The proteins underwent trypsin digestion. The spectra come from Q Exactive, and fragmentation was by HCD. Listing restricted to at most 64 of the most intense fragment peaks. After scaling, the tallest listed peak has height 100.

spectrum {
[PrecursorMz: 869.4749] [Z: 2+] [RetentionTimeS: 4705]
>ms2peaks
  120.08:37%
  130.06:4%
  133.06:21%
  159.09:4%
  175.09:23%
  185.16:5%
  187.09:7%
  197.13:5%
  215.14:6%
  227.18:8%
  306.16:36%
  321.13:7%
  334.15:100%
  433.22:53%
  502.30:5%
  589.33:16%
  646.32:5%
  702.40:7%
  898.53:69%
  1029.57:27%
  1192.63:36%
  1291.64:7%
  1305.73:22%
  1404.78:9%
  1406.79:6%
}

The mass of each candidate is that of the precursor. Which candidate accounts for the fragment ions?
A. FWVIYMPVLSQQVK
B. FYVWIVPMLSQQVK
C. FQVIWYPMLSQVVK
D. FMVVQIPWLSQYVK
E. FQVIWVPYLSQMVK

A
Matched b and y ions stand at 10 for A, 4 for B, 0 for C, 0 for D and 0 for E.

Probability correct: 0.99
What each peak is:
120.08	imm(F)
159.09	imm(W)
197.13	internal-PV
306.16	a2
334.15	b2
433.22	b3
502.30	y4
589.33	y5
702.40	y6
898.53	y8
1029.57	y9
1192.63	y10
1305.73	y11
1404.78	y12